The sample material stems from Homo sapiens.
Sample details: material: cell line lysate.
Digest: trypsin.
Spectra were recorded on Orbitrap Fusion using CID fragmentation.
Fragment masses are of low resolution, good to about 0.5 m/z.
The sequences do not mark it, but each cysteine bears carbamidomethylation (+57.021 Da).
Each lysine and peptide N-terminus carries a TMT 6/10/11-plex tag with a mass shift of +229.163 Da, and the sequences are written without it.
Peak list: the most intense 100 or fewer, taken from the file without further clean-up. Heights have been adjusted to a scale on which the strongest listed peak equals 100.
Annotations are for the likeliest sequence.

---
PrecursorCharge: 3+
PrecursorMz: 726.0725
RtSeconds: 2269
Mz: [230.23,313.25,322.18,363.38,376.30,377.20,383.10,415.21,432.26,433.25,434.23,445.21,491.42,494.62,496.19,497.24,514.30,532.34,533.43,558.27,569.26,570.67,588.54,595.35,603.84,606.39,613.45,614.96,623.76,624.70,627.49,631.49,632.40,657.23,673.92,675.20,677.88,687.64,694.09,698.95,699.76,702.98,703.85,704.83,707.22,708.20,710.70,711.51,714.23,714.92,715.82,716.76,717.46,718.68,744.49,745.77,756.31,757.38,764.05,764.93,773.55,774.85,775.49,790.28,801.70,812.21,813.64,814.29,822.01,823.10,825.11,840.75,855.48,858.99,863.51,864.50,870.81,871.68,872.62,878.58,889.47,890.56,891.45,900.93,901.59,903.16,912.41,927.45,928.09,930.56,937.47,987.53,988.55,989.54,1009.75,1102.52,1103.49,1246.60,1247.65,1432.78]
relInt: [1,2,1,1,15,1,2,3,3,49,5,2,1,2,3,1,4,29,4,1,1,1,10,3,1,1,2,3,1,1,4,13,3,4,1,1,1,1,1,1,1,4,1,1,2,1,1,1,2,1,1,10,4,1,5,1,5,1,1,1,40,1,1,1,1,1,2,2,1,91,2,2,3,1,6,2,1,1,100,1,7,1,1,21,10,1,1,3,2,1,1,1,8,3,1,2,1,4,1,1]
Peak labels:
y1	376.30
y2	433.25
y3	532.34
y4	631.49
y5	744.49
b7	889.47
b8	988.55
b9	1102.52
b11	1246.60
b12 2+	716.76
b13 2+	773.55
b14 2+	823.10
b15 2+	872.62
b16 2+	900.93
y2-H2O	415.21
y3-H2O	514.30
b11-H2O 2+	614.96
b15-H2O 2+	863.51
y1 iso1	377.20
y2 iso1	434.23
y3 iso1	533.43
y4 iso1	632.40
b7 iso1	890.56
b8 iso1	989.54
b9 iso1	1103.49
b11 iso1	1247.65
Possible peptides:
1. SATDADVVNSGWLVVGK, probability 0.99
Modified residues: only the fixed ones; Calculated monoisotopic mass: 2175.1941 Da; Precursor mass error: +0.7 ppm; Explained intensity: 77%; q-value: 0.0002; Organism: Homo sapiens; Neutral mass: 2175.196 Da; Order taken from the database: S1-V7, S10-G11